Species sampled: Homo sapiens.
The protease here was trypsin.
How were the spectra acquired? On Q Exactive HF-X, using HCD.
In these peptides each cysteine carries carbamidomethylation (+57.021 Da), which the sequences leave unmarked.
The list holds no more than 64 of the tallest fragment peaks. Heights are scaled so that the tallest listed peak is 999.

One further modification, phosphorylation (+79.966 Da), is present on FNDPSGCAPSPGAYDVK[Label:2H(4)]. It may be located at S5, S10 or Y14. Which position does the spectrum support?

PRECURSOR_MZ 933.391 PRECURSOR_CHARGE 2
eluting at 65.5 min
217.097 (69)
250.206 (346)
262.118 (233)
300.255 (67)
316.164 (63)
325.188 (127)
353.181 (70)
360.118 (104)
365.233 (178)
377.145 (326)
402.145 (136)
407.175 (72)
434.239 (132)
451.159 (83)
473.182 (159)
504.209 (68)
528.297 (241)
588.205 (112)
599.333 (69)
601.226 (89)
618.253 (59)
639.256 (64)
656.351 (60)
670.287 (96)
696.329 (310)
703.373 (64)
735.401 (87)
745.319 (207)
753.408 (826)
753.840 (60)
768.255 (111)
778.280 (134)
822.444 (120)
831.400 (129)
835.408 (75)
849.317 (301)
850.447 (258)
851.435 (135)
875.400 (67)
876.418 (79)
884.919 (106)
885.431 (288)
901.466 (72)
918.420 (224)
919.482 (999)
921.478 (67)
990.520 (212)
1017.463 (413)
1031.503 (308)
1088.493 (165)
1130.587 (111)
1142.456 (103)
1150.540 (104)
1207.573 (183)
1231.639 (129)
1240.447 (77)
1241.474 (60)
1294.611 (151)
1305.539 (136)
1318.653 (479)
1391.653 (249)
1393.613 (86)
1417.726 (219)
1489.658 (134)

Result: site S10, FNDPSGCAPS[Phospho]PGAYDVK[Label:2H(4)]. The fragment evidence, y4 at 528.297, y5 at 599.333 and y7 at 753.408, agrees with S10 but not with Y14. The ions b8 at 849.317, y9 at 1017.463 and y10 at 1088.493 fit S10 and not S5.

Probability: 99%
What each peak is: {"919.48": "y9-H3PO4", "753.41": "y7", "1017.46": "y9", "250.21": "y2", "377.15": "b3", "696.33": "y14-H3PO4^2+", "849.32": "b8", "1391.65": "y14-H3PO4", "528.30": "y4", "262.12": "b2", "990.52": "y10-H3PO4", "745.32": "y14^2+", "1207.57": "y12-H3PO4", "365.23": "y3", "1088.49": "y10", "473.18": "int PSGCA", "1294.61": "y13-H3PO4", "402.15": "int PSGC", "1305.54": "y12", "778.28": "b7", "360.12": "b3-NH3", "1150.54": "y11-H3PO4", "601.23": "b6-NH3", "735.40": "y7-H2O", "599.33": "y5", "504.21": "int PGAYD", "656.35": "y6", "753.84": "y15-H3PO4^2+", "618.25": "b6"}